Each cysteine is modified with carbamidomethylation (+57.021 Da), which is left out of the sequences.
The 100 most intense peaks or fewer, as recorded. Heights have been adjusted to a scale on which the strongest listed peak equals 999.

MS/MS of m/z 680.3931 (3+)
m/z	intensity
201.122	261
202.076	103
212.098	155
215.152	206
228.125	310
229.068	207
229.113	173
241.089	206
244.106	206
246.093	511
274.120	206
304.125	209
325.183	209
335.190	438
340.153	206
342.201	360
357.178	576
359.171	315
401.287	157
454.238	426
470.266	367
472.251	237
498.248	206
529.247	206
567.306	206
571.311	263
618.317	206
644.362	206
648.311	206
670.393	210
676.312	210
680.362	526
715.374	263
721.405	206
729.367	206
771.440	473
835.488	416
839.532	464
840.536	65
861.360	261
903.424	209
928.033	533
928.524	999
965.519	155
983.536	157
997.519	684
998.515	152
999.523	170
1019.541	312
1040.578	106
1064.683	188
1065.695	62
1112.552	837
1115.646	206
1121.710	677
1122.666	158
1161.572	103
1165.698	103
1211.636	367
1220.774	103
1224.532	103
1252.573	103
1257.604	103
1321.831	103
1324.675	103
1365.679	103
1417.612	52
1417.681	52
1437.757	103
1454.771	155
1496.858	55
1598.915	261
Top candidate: ALGGAAGGYTVGPKPLIDLLR
Match confidence: 0.90
Formula: C93H155N25O26
Monoisotopic mass: 2038.1575 Da
Explained intensity: 16%
Cleavages seen: 9 of 20
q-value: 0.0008
Measured neutral mass: 2038.157 Da
Annotation: 401.287 [y3], 835.488 [y16++], 839.532 [y7], 840.536 [y7 M+1], 928.033 [y19++], 1064.683 [y9], 1065.695 [y9 M+1], 1121.710 [y10], 1220.774 [y11], 1321.831 [y12], 1598.915 [y15]

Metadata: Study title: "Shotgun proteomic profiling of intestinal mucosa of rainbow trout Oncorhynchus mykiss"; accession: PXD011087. The sample under study is from Oncorhynchus mykiss. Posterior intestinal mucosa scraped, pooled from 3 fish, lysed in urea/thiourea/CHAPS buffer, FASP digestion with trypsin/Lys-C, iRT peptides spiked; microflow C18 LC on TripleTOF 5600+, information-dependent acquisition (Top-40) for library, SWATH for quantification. Conditions of this sample: material: posterior intestinal mucosa; treatment: mock exposure (sterile tryptic soya broth); time: 3 days post exposure; extract: FASP tryptic digest. Digestion of the proteins employed trypsin. Acquired on TripleTOF 5600.